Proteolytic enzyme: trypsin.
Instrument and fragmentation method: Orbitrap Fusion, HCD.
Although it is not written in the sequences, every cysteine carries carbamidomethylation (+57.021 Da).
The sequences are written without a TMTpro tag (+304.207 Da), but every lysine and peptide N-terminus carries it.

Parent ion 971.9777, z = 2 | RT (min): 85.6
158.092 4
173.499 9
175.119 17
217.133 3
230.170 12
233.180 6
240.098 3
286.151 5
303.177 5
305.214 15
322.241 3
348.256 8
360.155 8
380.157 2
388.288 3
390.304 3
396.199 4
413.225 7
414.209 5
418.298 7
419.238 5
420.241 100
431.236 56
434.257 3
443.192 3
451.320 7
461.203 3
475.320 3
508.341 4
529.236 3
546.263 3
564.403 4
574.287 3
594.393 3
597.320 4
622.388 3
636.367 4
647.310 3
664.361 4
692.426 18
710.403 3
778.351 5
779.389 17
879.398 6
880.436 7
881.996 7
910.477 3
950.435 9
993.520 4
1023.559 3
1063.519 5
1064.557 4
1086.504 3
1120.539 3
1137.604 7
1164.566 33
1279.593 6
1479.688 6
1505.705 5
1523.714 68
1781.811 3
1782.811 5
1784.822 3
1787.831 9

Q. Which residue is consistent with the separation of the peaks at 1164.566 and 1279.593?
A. The spacing of 115.027 matches aspartate (D), whose residue mass is 115.027.

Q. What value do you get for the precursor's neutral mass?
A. 1941.941 Da, from (m/z − 1.00728) × 2.

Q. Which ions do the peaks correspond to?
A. 175.119 is y1 +R; 303.177 is y2 +Q; 431.236 is y3 +Q; 546.263 is y4 +D; 647.310 is y5 +T; 778.351 is y6 +M; 879.398 is y7 +T; 950.435 is y8 +A; 1063.519 is y9 +L; 1164.566 is y10 +T; 1279.593 is y11 +D; 1523.714 is y13 +PF; 420.241 is b1 +D; 664.361 is b3 +PF; 779.389 is b4 +D; 880.436 is b5 +T; 993.520 is b6 +L; 1064.557 is b7 +A; 158.092 is y1-NH3; 286.151 is y2-NH3; 413.225 is y3-H2O; 414.209 is y3-NH3; 529.236 is y4-NH3; 1505.705 is y13-H2O; 636.367 is a3; 360.155 is int PFD; 461.203 is int PFDT; 574.287 is int PFDTL; 305.214 is cleaved tag

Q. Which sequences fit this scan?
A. DPFDTLATMTDQQR - firm

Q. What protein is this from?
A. Zinc finger RNA-binding protein (Zfr, Q562A2), residues 993 to 1006.

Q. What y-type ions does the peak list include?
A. y1, y2, y3, y4, y5, y6, y7, y8, y9, y10, y11 and y13.

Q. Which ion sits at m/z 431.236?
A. For m/z 431.236, the assignment is y3: the last 3 residues (QQR), charge 1+.

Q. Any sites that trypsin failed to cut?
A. No site was missed.